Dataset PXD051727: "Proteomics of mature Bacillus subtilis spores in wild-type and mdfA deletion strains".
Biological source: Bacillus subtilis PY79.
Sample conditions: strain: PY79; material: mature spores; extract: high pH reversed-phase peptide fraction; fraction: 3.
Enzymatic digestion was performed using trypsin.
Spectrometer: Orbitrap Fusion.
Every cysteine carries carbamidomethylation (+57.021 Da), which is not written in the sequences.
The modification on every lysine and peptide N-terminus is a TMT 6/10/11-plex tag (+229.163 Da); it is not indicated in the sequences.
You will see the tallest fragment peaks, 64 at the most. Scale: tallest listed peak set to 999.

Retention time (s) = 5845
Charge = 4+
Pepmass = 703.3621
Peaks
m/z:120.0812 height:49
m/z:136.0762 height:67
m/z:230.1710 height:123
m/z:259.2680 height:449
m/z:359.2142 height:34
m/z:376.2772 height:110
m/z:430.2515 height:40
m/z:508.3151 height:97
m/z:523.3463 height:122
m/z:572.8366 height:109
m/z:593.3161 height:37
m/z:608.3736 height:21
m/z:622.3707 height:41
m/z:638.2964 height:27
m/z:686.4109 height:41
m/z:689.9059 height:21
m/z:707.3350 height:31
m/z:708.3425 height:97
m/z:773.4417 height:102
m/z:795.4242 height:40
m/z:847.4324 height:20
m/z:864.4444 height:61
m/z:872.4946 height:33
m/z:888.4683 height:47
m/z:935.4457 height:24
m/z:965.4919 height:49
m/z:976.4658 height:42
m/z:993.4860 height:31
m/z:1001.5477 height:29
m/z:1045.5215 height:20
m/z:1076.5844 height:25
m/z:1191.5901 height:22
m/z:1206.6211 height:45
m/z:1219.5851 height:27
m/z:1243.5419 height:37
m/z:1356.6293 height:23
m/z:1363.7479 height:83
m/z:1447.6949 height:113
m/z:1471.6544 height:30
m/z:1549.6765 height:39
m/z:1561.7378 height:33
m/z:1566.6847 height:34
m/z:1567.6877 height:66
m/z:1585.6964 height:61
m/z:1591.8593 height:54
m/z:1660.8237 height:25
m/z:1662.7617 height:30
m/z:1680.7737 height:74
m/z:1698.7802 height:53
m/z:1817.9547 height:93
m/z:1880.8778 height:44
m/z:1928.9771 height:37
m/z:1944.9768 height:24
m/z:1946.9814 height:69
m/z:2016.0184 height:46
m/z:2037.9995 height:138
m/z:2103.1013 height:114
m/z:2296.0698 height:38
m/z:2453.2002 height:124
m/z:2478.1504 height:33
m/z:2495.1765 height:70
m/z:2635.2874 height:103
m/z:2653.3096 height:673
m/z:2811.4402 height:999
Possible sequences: no reliable match
Observed mass: 2809.419 Da